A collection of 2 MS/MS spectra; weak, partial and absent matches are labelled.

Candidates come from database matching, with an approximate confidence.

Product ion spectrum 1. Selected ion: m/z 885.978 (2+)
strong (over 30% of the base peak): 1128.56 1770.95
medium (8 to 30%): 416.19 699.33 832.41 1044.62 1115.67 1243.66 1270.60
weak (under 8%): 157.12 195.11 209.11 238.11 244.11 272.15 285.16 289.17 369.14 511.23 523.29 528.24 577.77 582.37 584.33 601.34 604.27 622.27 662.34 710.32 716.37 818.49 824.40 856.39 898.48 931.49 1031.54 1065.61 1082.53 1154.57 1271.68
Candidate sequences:
1. (+42.01)-AREEQALLSTEIVNR: confident
Identified fragments:
y9	1044.62
y10	1115.67
b11	1270.60
a6	699.33
y11	1243.66
b4-NH3	511.23
y11²⁺	622.27
b11+i	1271.68
y2-NH3	272.15
y8	931.49
y1-H2O	157.12
y2	289.17
y9²⁺	523.29
b4	528.24
b6-NH3	710.32
y7	818.49

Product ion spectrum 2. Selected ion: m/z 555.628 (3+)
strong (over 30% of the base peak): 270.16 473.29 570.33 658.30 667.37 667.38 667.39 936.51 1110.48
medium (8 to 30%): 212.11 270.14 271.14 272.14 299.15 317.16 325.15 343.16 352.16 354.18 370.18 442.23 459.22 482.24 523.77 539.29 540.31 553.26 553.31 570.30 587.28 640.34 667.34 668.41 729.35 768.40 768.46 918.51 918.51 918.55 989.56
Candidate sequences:
1. GGDSRGGAAPPKPERGR: tentative
Identified fragments:
y8	936.51
b7-NH3	570.33
b8	658.30
b5	473.29
b9	729.35
b4	317.16
y8-H2O	918.51
b7	587.28
b3-H2O	212.11
y3-H2O	370.18
b8-H2O	640.34
b4-H2O	299.15
y9-H2O	989.56

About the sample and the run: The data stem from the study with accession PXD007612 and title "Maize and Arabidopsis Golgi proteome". Species listed for the study: Arabidopsis thaliana and Zea mays. The study compares the proteomes of ER and Golgi membranes isolated by flotation centrifugation from etiolated maize coleoptiles and young Arabidopsis leaves, focusing on cell wall synthesis enzymes. Maize Golgi membranes were further separated by free-flow electrophoresis into fractions to examine how the proteins are distributed across them. Digestion: trypsin. The experiment used TripleTOF 5600 as its mass spectrometer. Expect fragment mass errors of up to 0.5 m/z.